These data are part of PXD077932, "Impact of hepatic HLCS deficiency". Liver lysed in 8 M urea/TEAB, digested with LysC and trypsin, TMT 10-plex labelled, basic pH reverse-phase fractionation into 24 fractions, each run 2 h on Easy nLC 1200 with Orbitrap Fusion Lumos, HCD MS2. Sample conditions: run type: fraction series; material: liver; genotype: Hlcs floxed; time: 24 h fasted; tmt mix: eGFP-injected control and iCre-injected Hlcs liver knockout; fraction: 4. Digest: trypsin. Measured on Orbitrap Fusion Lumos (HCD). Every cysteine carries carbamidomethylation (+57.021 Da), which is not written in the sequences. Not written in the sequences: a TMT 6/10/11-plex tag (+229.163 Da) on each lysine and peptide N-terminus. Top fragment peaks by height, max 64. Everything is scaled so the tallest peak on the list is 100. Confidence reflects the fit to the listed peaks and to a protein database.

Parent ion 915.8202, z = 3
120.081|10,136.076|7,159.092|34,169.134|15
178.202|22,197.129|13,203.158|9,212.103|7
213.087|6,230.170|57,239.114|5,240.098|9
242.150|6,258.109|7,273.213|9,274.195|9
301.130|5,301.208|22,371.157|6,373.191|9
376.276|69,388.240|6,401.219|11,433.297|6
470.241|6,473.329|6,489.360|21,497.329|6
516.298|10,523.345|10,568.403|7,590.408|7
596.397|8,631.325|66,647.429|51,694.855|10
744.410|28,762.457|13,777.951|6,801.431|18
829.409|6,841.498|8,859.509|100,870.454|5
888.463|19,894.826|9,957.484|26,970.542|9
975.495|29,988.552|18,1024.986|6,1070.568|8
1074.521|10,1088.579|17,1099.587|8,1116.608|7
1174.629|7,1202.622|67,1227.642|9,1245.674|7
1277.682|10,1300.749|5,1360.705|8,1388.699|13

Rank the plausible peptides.
ASQDIGSSLNWLQQEPDGTIK [firm]

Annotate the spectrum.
{"immonium W": 159.092, "PD internal": 213.087, "cleaved tag": 230.170, "QE-18 internal": 240.098, "LQ internal": 242.150, "QE internal": 258.109, "a1": 273.213, "NW internal": 301.130, "b1": 301.208, "PDGT internal": 371.157, "y1": 376.276, "b2": 388.240, "y2": 489.360, "b3": 516.298, "y3": 590.408, "b4": 631.325, "y4": 647.429, "b5": 744.410, "y5": 762.457, "b6": 801.431, "y6-18": 841.498, "y6": 859.509, "b7-18": 870.454, "b7": 888.463, "b8-18": 957.484, "y7-18": 970.542, "b8": 975.495, "y7": 988.552, "b9-18": 1070.568, "b9": 1088.579, "y8-17": 1099.587, "y8": 1116.608, "a10": 1174.629, "b10": 1202.622, "y9-17": 1227.642, "a11": 1360.705, "b11": 1388.699}

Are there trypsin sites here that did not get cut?
Missed cleavages: none.